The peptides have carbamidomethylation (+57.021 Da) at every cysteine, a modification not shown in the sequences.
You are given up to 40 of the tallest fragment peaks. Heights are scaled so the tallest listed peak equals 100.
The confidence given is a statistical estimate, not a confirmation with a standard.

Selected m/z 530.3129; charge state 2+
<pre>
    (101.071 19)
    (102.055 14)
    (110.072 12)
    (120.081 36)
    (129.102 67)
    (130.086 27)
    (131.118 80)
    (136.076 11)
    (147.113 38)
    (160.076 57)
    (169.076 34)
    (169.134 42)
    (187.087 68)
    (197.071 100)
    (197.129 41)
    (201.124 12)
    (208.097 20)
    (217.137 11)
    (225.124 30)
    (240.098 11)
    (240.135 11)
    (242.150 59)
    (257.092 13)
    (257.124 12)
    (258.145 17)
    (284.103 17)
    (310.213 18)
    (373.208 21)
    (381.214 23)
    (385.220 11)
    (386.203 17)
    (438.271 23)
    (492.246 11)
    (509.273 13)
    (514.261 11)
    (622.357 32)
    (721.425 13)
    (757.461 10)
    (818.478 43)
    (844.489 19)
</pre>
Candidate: LQPVLQFSK
Certainty: confident, 99%
Modifications: none | Elemental formula: C50H82N12O13 | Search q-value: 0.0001 | Source protein: Spastin (Spast, Q9QYY8) | Location: 196-204 | Species: Mus musculus | Precursor neutral mass: 1058.611 Da | Order taken from the database: L1-Q2, F7-S8
Fragment assignments:
m/z 101.071: immonium Q
m/z 120.081: immonium F
m/z 129.102: y1-H2O+
m/z 130.086: y1-NH3+
m/z 147.113: y1+
m/z 225.124: b2-NH3+
m/z 242.150: b2+
m/z 310.213: int PVL
m/z 381.214: y3+
m/z 438.271: b4+
m/z 492.246: y4-NH3+
m/z 509.273: y4+
m/z 622.357: y5+
m/z 721.425: y6+
m/z 818.478: y7+

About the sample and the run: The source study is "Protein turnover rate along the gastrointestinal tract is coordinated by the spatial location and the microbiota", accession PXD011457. The analysed material came from Mus musculus. Enzymatic digestion was performed using trypsin. The experiment used HCD for fragmentation.